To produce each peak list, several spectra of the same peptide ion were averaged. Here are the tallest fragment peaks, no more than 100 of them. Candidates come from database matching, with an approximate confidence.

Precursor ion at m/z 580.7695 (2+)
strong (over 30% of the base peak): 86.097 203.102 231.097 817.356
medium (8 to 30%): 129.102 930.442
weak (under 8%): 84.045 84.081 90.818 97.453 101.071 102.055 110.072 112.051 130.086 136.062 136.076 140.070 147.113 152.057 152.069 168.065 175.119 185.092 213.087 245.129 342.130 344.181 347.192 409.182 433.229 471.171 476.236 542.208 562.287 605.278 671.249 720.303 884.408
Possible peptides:
1. TEIPDEEAEK (99%)
Modified residues: none; Molecular formula: C48H77N11O22; Calculated mass: 1159.5245 Da; Bonds covered: 7 of 9; Species: Escherichia coli; Stretches of unproven order: T1-E2, A8-E9
Assigned peaks: 231.097 is b2+, 817.356 is y7+, 203.102 is a2+, 86.097 is Imm-L/I, 129.102 is y1-H2O+, 930.442 is y8+, 147.113 is y1+, 409.182 is y7++, 605.278 is y5+, 213.087 is b2-H2O+, 84.081 is Imm-K-NH3, 671.249 is int PDEEAE, 347.192 is y3+, 542.208 is int PDEEA, 720.303 is y6+, 471.171 is int PDEE, 344.181 is b3+, 342.130 is int PDE, 130.086 is y1-NH3+, 84.045 is Imm-E-H2O, 102.055 is Imm-E, 476.236 is y4+

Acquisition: The material is from Escherichia coli. Fragmentation type: HCD.